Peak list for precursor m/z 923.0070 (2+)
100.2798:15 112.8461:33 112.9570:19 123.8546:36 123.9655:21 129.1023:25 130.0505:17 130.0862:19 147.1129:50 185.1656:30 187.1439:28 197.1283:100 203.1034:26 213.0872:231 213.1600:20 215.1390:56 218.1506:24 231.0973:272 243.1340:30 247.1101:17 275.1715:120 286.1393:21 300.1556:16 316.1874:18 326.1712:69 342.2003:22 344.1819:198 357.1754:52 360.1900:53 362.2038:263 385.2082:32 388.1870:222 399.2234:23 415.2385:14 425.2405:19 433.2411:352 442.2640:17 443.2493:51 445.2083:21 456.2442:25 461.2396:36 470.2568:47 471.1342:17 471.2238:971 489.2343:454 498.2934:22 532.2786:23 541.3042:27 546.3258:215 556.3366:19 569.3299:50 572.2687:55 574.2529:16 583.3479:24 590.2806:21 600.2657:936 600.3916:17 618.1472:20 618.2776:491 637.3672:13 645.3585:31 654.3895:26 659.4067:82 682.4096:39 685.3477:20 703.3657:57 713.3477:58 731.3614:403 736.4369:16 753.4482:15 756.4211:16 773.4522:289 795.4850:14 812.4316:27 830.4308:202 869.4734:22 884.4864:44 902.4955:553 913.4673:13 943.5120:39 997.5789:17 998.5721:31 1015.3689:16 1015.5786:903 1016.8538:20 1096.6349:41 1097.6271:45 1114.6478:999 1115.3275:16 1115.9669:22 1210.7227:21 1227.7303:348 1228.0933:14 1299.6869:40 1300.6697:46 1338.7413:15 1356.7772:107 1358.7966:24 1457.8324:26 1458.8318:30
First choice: [-17.0265]-QYLTEIVIENILASGAK (0.99)
Mods: cyclisation to pyroglutamate on the N-terminus | Share of listed intensity explained: 90% | Bond coverage: 14 of 16 | Source protein: Large ribosomal subunit protein bL21 (rplU, F0RE87) | Position in protein: 91-107 | Taxon: Cellulophaga lytica | Residues whose order the peaks leave open: Q1-L3
Ions assigned:
m/z 147.11: y1
m/z 218.15: y2
m/z 275.17: y3
m/z 362.20: y4
m/z 433.24: y5
m/z 546.33: y6
m/z 659.41: y7
m/z 773.45: y8
m/z 902.50: y9
m/z 1015.58: y10
m/z 1114.65: y11
m/z 1227.73: y12
m/z 1356.78: y13
m/z 1457.83: y14
m/z 388.19: b3
m/z 489.23: b4
m/z 618.28: b5
m/z 731.36: b6
m/z 830.43: b7
m/z 943.51: b8
m/z 1299.69: b11
m/z 129.10: y1-H2O
m/z 130.09: y1-NH3
m/z 756.42: y8-NH3
m/z 884.49: y9-H2O
m/z 1096.63: y11-H2O
m/z 1097.63: y11-NH3
m/z 471.22: b4-H2O
m/z 600.27: b5-H2O
m/z 713.35: b6-H2O
m/z 247.11: a2
m/z 360.19: a3
m/z 461.24: a4
m/z 590.28: a5
m/z 703.37: a6
m/z 185.17: int. IV-CO
m/z 187.14: int. LT-CO
m/z 197.13: int. LT-H2O
m/z 203.10: int. TE-CO
m/z 213.09: int. TE-H2O
m/z 213.16: int. IV
m/z 215.14: int. LT
m/z 231.10: int. TE
m/z 243.13: int. EI
m/z 326.17: int. LTE-H2O
m/z 342.20: int. EIV
m/z 344.18: int. LTE
m/z 357.18: int. IEN
m/z 443.25: int. TEIV
m/z 456.24: int. VIEN
m/z 1458.83: y14 iso1

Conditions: Species listed for the study: Cellulophaga lytica and Pseudosulfitobacter pseudonitzschiae. The sample: material: cells from agar colonies; medium: RMAR agar (1.2% agar). Proteins were proteolysed with trypsin. Peptides were fragmented with HCD and the spectra were recorded on Orbitrap Exploris 480.